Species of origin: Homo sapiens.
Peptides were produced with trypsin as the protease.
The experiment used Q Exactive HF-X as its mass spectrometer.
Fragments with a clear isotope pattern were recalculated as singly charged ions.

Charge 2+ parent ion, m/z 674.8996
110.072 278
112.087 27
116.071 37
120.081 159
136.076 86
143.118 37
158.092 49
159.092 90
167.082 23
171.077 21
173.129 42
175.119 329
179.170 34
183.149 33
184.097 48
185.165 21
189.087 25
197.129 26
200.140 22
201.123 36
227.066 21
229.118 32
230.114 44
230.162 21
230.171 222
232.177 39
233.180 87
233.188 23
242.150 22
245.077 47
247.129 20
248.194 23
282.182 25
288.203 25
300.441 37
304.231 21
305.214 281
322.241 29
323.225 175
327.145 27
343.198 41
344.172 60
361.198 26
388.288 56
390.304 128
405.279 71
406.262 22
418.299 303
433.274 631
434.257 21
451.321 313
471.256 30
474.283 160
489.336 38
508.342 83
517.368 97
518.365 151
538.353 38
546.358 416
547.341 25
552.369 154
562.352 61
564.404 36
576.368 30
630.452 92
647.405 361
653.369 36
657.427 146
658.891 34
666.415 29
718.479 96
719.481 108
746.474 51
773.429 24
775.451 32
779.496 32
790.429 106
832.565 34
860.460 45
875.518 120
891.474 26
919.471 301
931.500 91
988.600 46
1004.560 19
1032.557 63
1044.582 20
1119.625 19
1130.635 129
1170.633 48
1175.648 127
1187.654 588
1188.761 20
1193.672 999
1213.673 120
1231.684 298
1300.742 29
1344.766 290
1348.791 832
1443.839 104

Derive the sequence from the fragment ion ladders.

The precursor sits at m/z 674.8996 with charge 2+, so the neutral mass is 1347.785 Da.

Start at 19.018 (water plus a proton) and follow the y series from the C-terminus:
y1 175.119: +156.101 = R
y2 361.198: +186.079 = W
y3 474.283: +113.085 = L/I
y 773.429: +299.146 = perhaps L/I + W (order unknown)
y 860.460: +87.031 = S
y 931.500: +71.040 = A
Remainder from the last y ion to MH+: 417.29 = L/I with the terminal +304.21

b ladder from the N-terminus, baseline proton = 1.007:
b1 418.299: +417.292 = L/I with the terminal +304.21
b2 489.336: +71.037 = A
b3 576.368: +87.032 = S
b4 647.405: +71.037 = A
b5 746.474: +99.069 = V
b6 875.518: +129.044 = E
b7 988.600: +113.082 = L/I
Delta mass, final b ion to full peptide (MH+ minus water): 342.18 = perhaps R + W (order unknown)

matched_peptide = (tmtpro)-LASAVELWR; calculated_mass = 1347.784 Da. The ladders do not distinguish L from I.

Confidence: confident, 99%
Annotated peaks: 112.087 imm(R-NH3) | 158.092 y1-NH3 | 159.092 imm(W) | 175.119 y1 | 305.214 whole tag | 344.172 y2-NH3 | 361.198 y2 | 390.304 a1 | 418.299 b1 | 474.283 y3 | 489.336 b2 | 576.368 b3 | 647.405 b4 | 718.479 a5 | 746.474 b5 | 773.429 y6 | 860.460 y7 | 875.518 b6 | 931.500 y8 | 988.600 b7 | 1348.791 precursor